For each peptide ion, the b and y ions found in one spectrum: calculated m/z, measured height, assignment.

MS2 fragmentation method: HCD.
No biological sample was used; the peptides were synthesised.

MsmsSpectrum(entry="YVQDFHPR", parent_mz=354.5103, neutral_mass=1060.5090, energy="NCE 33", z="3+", ions=[(175.119, 37, "y1"), (205.119, 14, "y3^2+"), (263.139, 2, "b2"), (272.172, 100, "y2"), (278.653, 4, "y4^2+"), (336.167, 1, "y5^2+"), (391.198, 15, "b3"), (400.196, 1, "y6^2+"), (409.231, 21, "y3"), (556.299, 37, "y4"), (671.326, 29, "y5"), (799.385, 9, "y6")])

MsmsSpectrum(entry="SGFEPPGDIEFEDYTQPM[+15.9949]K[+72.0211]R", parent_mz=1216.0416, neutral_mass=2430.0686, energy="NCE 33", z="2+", ions=[(145.061, 3, "b2"), (175.119, 15, "y1"), (292.129, 18, "b3"), (375.235, 7, "y2"), (421.172, 4, "b4"), (518.225, 3, "b5"), (619.323, 45, "y4"), (672.299, 3, "b7"), (747.382, 10, "y5"), (848.429, 9, "y6"), (900.410, 5, "b9"), (957.433, 8, "y15^2+"), (1005.959, 100, "y16^2+"), (1011.493, 20, "y7"), (1029.452, 3, "b10"), (1126.520, 12, "y8"), (1172.526, 5, "y19^2+"), (1255.562, 11, "y9"), (1402.631, 14, "y10"), (1531.673, 9, "y11"), (1644.757, 7, "y12"), (1816.806, 3, "y14"), (1913.859, 4, "y15")])

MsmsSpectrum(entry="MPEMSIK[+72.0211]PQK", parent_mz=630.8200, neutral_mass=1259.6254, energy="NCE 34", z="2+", ions=[(147.113, 100, "y1"), (229.101, 8, "b2"), (358.143, 33, "b3"), (372.224, 76, "y3"), (557.767, 7, "b9^2+"), (565.300, 28, "y9^2+"), (572.340, 25, "y4"), (772.456, 20, "y6"), (903.497, 39, "y7"), (1032.539, 29, "y8"), (1129.592, 16, "y9")])

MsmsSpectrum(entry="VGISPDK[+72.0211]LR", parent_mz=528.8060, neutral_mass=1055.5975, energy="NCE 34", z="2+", ions=[(157.097, 16, "b2"), (175.119, 23, "y1"), (270.181, 7, "b3"), (288.203, 14, "y2"), (302.177, 2, "y4^2+"), (350.703, 34, "y5^2+"), (357.213, 6, "b4"), (385.208, 4, "b7^2+"), (394.219, 13, "y6^2+"), (479.272, 7, "y8^2+"), (488.319, 20, "y3"), (603.346, 15, "y4"), (700.399, 100, "y5"), (769.409, 3, "b7"), (787.431, 96, "y6"), (900.515, 11, "y7"), (957.536, 44, "y8")])

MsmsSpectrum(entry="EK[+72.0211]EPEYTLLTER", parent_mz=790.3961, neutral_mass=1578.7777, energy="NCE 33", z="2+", ions=[(175.119, 10, "y1"), (304.162, 3, "y2"), (330.166, 18, "b2"), (405.209, 10, "y3"), (459.209, 9, "b3"), (518.293, 10, "y4"), (561.295, 8, "y9^2+"), (631.377, 7, "y5"), (732.425, 15, "y6"), (895.488, 23, "y7"), (1024.531, 9, "y8"), (1121.584, 100, "y9"), (1175.583, 1, "b9"), (1250.626, 24, "y10")])

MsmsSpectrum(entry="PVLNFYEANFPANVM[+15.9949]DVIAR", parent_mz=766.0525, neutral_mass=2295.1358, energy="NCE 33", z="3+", ions=[(175.119, 35, "y1"), (197.128, 100, "b2"), (246.156, 15, "y2"), (310.213, 29, "b3"), (359.240, 49, "y3"), (424.255, 42, "b4"), (458.309, 63, "y4"), (571.324, 48, "b5"), (573.336, 20, "y5"), (717.364, 9, "y13^2+"), (734.387, 16, "b6"), (863.417, 35, "y15^2+"), (863.430, 35, "b7"), (934.467, 29, "b8"), (1048.510, 36, "b9"), (1050.515, 7, "y18^2+"), (1195.578, 11, "b10")])

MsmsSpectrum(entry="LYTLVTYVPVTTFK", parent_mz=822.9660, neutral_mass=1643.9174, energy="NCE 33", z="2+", ions=[(147.113, 7, "y1"), (277.155, 33, "b2"), (294.181, 8, "y2"), (378.202, 45, "b3"), (395.229, 8, "y3"), (396.237, 4, "y7^2+"), (491.286, 5, "b4"), (496.277, 27, "y4"), (692.398, 100, "y6"), (791.466, 23, "y7"), (954.529, 27, "y8"), (1055.577, 67, "y9"), (1154.646, 35, "y10"), (1267.730, 5, "y11"), (1368.777, 6, "y12")])

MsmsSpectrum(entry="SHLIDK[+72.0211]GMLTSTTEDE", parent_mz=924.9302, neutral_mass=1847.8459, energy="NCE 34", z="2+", ions=[(148.060, 28, "y1"), (225.098, 89, "b2"), (263.087, 44, "y2"), (338.182, 100, "b3"), (392.130, 7, "y3"), (451.266, 25, "b4"), (477.739, 7, "b8^2+"), (493.178, 8, "y4"), (566.293, 35, "b5"), (584.805, 5, "b10^2+"), (766.409, 40, "b6"), (823.431, 75, "b7"), (954.471, 92, "b8"), (1067.555, 52, "b9"), (1168.603, 19, "b10"), (1255.635, 3, "b11")])

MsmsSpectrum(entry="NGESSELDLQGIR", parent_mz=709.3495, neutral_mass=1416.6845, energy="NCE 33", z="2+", ions=[(175.119, 100, "y1"), (288.203, 8, "y2"), (345.224, 19, "y3"), (473.283, 24, "y4"), (586.367, 43, "y5"), (701.394, 56, "y6"), (814.478, 77, "y7"), (943.521, 59, "y8"), (1030.553, 76, "y9"), (1117.585, 87, "y10"), (1246.627, 8, "y11"), (1303.649, 10, "y12")])

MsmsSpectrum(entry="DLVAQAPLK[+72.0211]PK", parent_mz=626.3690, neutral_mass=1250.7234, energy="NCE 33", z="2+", ions=[(147.113, 9, "y1"), (229.118, 100, "b2"), (244.166, 33, "y2"), (327.713, 5, "y5^2+"), (328.187, 39, "b3"), (399.224, 10, "b4"), (427.261, 2, "y7^2+"), (444.282, 20, "y3"), (527.282, 4, "b5"), (557.366, 2, "y4"), (598.320, 5, "b6"), (654.419, 74, "y5"), (695.372, 1, "b7"), (725.456, 46, "y6"), (853.514, 21, "y7"), (924.551, 58, "y8"), (1023.620, 12, "y9")])

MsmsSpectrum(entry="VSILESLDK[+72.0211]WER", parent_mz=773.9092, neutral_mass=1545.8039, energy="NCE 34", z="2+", ions=[(175.119, 29, "y1"), (187.108, 17, "b2"), (300.192, 14, "b3"), (304.162, 9, "y2"), (413.276, 4, "b4"), (490.241, 13, "y3"), (690.357, 38, "y4"), (805.384, 38, "y5"), (918.468, 23, "y6"), (1005.500, 93, "y7"), (1134.543, 100, "y8"), (1247.627, 76, "y9"), (1360.711, 10, "y10"), (1447.743, 10, "y11")])